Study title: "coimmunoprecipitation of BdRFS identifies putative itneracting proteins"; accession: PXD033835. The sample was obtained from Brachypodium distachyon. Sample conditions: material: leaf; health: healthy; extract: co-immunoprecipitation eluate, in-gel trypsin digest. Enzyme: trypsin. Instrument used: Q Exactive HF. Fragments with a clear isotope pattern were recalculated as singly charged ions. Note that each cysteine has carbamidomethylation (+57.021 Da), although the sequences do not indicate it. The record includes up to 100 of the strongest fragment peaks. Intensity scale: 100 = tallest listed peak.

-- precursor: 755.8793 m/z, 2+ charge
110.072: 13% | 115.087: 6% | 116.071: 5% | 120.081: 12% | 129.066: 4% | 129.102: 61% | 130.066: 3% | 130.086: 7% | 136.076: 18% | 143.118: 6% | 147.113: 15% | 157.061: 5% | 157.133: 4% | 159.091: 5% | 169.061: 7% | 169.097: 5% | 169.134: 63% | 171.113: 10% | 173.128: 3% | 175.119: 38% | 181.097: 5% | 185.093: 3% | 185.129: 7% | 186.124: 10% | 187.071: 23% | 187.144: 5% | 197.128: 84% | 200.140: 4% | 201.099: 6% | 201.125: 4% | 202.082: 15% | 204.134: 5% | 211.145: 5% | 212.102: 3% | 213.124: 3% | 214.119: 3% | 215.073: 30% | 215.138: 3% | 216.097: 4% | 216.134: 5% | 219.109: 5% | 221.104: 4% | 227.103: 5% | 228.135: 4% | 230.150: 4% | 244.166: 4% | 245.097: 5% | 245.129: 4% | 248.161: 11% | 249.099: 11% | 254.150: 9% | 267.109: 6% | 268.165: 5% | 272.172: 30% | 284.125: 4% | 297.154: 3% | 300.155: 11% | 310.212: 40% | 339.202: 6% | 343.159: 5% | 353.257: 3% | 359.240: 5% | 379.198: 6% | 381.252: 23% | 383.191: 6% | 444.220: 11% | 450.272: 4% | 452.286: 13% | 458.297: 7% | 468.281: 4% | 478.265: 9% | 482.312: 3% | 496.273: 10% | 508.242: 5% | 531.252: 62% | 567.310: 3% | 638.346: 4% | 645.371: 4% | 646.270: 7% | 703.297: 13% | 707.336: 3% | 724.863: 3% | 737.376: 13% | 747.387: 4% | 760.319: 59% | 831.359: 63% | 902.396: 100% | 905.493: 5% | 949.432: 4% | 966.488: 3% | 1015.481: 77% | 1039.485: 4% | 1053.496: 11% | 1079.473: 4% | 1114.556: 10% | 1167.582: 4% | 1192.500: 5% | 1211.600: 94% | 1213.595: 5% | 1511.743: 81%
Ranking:
1) EGIPVIAAGGN(deam)SGPDR, 0.99
Mass error: +1.1 ppm; Cleavages seen: 11 of 15; Source protein: Subtilisin-like protease (BRADI_2g51440v3, A0A0Q3N0I0); Residues: 310-325; Organism: Brachypodium distachyon; Neutral mass: 1509.744 Da; Residues whose order the peaks leave open: E1-G2, G10-N11, G13-D15
Annotated peaks:
- 129.066: int. AG
- 143.118: int. GI-CO
- 157.133: int. IA-CO
- 169.061: b2-H2O
- 169.134: int. PV-CO
- 171.113: int. GI
- 175.119: y1
- 185.129: int. IA
- 187.071: b2
- 197.128: int. PV
- 211.145: int. IP
- 268.165: int. GIP
- 300.155: b3
- 310.212: int. IPV
- 379.198: b4-H2O
- 381.252: int. PVIA
- 444.220: y4
- 452.286: int. PVIAA
- 468.281: a5
- 478.265: b5-H2O
- 496.273: b5
- 508.242: y11++
- 531.252: y5
- 703.297: y7
- 760.319: y8
- 831.359: y9
- 902.396: y10
- 1015.481: y11
- 1114.556: y12
- 1211.600: y13